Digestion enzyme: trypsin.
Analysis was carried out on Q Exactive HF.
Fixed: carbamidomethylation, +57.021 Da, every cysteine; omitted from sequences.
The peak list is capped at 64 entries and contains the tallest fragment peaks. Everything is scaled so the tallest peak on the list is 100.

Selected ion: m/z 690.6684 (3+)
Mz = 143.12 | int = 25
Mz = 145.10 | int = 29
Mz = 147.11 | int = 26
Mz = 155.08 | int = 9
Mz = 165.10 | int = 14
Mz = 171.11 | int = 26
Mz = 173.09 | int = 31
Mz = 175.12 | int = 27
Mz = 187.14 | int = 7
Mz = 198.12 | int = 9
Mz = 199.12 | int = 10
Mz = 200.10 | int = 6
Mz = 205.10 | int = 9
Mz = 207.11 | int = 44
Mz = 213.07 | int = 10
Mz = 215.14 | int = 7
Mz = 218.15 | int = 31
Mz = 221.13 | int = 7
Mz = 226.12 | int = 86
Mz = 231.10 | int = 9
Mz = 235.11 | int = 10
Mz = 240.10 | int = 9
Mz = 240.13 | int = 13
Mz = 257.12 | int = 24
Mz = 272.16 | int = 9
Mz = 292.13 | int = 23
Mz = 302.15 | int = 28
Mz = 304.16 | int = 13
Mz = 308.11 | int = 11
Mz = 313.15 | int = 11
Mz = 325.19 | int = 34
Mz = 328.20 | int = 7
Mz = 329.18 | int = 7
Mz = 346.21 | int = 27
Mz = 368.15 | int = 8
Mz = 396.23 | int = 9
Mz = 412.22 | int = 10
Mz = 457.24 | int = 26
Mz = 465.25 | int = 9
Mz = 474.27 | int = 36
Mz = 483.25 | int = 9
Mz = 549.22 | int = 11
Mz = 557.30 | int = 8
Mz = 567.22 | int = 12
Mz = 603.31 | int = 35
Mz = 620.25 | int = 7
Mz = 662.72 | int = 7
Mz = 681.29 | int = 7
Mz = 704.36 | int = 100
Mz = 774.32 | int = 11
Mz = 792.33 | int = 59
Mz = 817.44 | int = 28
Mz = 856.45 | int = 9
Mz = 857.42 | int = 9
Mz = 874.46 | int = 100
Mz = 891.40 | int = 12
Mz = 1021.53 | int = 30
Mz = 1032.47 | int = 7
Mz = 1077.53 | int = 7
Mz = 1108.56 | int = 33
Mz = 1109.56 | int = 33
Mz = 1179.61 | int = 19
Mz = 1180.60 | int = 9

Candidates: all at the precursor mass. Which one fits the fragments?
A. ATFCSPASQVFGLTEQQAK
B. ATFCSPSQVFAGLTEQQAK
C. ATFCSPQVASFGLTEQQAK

It's C: ATFCSPQVASFGLTEQQAK. Matched ions (b and y): 11 for A, 10 for B and 14 for C.

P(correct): 99%
Annotation: 874.46 [y8+], 704.36 [y6+], 226.12 [internal PQ], 792.33 [b7+], 207.11 [internal SF-CO], 474.27 [y4+], 603.31 [y5+], 325.19 [internal PQV], 1109.56 [y10+ isotope], 1108.56 [y10+], 173.09 [b2+], 218.15 [y2+], 1021.53 [y9+], 145.10 [a2+], 817.44 [y7+], 302.15 [b3-H2O+], 346.21 [y3+], 171.11 [internal VA], 147.11 [y1+], 457.24 [y4-NH3+], 143.12 [internal VA-CO], 257.12 [internal QQ], 292.13 [internal SFG], 567.22 [b5+], 891.40 [b8+], 308.11 [internal FC], 549.22 [b5-H2O+], 774.32 [b7-H2O+], 313.15 [internal SPQ], 235.11 [internal SF], 412.22 [internal SPQV], 396.23 [internal PQVA], 231.10 [internal TE], 205.10 [internal FG], 483.25 [internal PQVAS], 856.45 [y8-H2O+], 155.08 [b2-H2O+], 198.12 [internal PQ-CO], 272.16 [internal GLT], 215.14 [internal LT], 328.20 [y3-H2O+], 329.18 [y3-NH3+], 187.14 [internal LT-CO], 200.10 [internal QA]